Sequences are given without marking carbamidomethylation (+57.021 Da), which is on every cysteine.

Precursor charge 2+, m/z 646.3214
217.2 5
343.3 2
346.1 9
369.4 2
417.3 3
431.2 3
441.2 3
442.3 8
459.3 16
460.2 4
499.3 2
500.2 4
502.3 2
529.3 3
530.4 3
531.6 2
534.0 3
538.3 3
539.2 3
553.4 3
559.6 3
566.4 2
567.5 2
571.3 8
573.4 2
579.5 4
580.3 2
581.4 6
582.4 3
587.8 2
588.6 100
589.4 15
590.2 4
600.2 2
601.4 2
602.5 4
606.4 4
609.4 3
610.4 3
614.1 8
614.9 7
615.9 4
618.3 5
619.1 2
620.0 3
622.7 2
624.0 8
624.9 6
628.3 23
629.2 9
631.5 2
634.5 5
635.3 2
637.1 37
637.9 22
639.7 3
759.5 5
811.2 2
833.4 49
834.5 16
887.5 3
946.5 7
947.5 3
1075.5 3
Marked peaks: 833.4 is y7; 946.5 is y8; 1075.5 is y9; 538.3 is y9++; 217.2 is b2; 346.1 is b3; 431.2 is a4; 459.3 is b4 or y4; 637.1 is prec-H2O++; 834.5 is y7 isotope; 947.5 is y8 isotope
Top candidate: TDELMSRSQPK
Confidence in the match: almost certain, 99%
Elemental formula: C52H90N16O20S
Mass error: +3.4 ppm
Backbone bonds with an ion: 3 of 10
Observed mass: 1290.628 Da
Termini: one end was not made by the enzyme
Residues the ladder does not order: T1-D2, M5-K11

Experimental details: The sample: run type: standard; material: synthetic tryptic peptide pool. Spectra were acquired by CID fragmentation; the instrument was Orbitrap Fusion ETD. Fragment m/z values are accurate only to about 0.5. No biological sample was used; the peptides were synthesised.